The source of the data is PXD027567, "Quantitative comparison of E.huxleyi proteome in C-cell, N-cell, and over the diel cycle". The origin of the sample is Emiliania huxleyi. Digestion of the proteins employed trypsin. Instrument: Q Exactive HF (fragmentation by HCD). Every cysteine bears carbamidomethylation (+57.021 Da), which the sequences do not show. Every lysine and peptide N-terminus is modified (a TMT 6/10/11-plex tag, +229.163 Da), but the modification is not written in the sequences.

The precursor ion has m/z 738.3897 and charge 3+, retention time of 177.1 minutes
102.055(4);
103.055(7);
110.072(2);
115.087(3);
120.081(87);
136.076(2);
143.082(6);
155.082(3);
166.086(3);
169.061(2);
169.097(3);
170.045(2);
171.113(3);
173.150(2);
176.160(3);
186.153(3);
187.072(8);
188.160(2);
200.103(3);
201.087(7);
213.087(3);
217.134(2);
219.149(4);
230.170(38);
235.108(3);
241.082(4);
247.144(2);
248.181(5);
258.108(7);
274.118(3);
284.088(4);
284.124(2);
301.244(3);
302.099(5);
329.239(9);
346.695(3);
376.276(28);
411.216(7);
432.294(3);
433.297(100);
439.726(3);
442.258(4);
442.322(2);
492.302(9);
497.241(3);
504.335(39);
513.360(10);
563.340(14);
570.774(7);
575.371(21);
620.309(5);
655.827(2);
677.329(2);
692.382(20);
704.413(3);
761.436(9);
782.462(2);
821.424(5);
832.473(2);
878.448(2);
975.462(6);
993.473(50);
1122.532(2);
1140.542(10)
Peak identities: 376.276 [y(1) +K], 433.297 [y(2) +G], 504.335 [y(3) +A], 575.371 [y(4) +A], 704.413 [y(5) +E], 761.436 [y(6) +G], 832.473 [y(7) +A], 329.239 [b(1) +V], 492.302 [b(2) +Y], 563.340 [b(3) +A], 692.382 [b(4) +E], 821.424 [b(5) +E], 878.448 [b(6) +G], 993.473 [b(7) +D], 1140.542 [b(8) +F], 975.462 [b(7)-H2O], 1122.532 [b(8)-H2O], 301.244 [a(1)], 115.087 [AA-CO internal], 143.082 [AA internal], 169.061 [EG-H2O internal], 171.113 [VA internal], 187.072 [EG internal], 200.103 [AAG internal], 201.087 [AE internal], 219.149 [FV-CO internal], 235.108 [YA internal], 247.144 [FV internal], 258.108 [AGE internal], 284.088 [EGD-H2O internal], 302.099 [EGD internal], 102.055 [imm E], 120.081 [imm F], 136.076 [imm Y], 230.170 [intact tag]
Proposed sequence: VYAEEGDFVAAAGEAAGK
Assignment confidence: 0.99
Lower-ranked matches: none
Mods: only the fixed ones
Chemical formula: C93[13C]8H155N21[15N]2O32
Theoretical neutral mass: 2212.1418 Da
Backbone bonds with an ion: 15 of 17
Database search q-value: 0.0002